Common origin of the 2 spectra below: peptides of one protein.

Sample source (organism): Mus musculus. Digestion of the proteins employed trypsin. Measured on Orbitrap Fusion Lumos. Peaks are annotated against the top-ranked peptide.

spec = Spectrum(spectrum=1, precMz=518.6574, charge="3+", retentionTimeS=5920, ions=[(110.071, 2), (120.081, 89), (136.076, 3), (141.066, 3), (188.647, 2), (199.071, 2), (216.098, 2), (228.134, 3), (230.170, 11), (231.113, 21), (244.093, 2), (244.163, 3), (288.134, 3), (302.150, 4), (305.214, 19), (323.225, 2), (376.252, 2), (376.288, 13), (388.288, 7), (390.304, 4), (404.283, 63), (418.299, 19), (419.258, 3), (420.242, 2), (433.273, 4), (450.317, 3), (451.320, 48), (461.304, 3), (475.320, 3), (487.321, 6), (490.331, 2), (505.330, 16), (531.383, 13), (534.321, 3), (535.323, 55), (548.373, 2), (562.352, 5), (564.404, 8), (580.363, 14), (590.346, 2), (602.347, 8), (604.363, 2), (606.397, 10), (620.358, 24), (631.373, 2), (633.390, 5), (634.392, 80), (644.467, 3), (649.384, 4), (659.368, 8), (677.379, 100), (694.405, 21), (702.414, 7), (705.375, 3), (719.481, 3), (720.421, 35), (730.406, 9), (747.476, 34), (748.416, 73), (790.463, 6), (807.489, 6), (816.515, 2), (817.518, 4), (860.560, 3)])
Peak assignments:
ion	m/z
y1 +K[+304.2071]	451.320
y2 +E	580.363
y3 +N	694.405
y4 +L	807.489
b1 +[+304.2071]-V	404.283
b2 +M	535.323
b3 +V	634.392
b4 +I	747.476
b5 +L	860.560
y2-H2O	562.352
y3-NH3	677.379
y4-NH3	790.463
a1	376.288
a3	606.397
a4	719.481
internal-NE-CO	216.098
internal-LN	228.134
internal-NE	244.093
intact tag	305.214
Best match: [+304.2071]-VMVILNEK[+304.2071]
Match confidence: high
Could also be: none in contention

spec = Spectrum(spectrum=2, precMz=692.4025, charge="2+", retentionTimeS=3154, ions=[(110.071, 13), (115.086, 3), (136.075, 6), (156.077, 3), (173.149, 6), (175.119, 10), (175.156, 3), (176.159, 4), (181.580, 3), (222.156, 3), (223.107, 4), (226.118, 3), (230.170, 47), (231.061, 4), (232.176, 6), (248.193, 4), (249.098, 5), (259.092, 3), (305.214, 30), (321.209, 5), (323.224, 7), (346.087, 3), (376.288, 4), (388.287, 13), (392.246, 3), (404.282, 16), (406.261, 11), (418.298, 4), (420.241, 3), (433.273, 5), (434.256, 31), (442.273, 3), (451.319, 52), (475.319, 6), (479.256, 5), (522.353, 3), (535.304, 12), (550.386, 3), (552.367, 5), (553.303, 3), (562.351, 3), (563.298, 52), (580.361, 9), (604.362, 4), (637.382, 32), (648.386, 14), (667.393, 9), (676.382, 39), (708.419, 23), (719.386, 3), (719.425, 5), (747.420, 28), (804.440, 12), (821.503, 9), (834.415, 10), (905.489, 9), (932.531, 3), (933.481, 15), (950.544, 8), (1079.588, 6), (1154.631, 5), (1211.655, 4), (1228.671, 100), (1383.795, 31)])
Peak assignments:
ion	m/z
y1 +K[+304.2071]	451.319
y2 +E	580.361
y3 +G	637.382
y4 +A	708.419
y5 +L	821.503
y6 +E	950.544
b1 +[+304.2071]-E	434.256
b2 +E	563.298
b3 +L	676.382
b4 +A	747.420
b5 +G	804.440
b6 +E	933.481
y2-H2O	562.351
y6-H2O	932.531
a1	406.261
a2	535.304
a3	648.386
a4	719.425
a6	905.489
precursor	1383.795
intact tag	305.214
Best match: [+304.2071]-EELAGEK[+304.2071]
Match confidence: high
Could also be: none in contention

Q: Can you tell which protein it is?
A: Thyroid hormone receptor interactor 11 (Trip11, B2RY51).